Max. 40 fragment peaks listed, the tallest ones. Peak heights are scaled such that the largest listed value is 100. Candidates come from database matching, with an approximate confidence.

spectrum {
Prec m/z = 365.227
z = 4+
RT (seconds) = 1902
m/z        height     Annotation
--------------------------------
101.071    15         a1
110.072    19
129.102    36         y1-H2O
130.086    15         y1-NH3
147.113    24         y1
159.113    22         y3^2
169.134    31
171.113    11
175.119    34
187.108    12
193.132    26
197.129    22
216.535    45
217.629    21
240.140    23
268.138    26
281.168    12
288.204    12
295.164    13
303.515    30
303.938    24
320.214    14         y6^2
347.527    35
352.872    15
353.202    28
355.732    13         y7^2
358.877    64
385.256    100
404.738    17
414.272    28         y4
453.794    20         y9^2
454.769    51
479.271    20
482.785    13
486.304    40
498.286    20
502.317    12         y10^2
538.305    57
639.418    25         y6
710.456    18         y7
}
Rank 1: QKTPPPVAPKPAVK
Conf.: 0.99
Mods: none; Molecular formula: C68H116N18O17; Monoisotopic mass: 1456.8766 Da; Observed mass: 1456.879 Da; Residues whose order the peaks leave open: Q1-P4, P6-V7, P9-K10, A12-V13

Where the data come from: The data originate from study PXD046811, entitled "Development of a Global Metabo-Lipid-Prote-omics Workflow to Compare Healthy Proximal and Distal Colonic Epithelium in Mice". Origin (species): Mus musculus. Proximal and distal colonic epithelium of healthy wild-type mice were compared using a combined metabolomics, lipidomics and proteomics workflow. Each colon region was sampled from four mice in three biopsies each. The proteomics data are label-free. Sample conditions: genotype: wild type; health: healthy. Protein cleavage by trypsin. Run on Q Exactive HF-X, fragmented with HCD.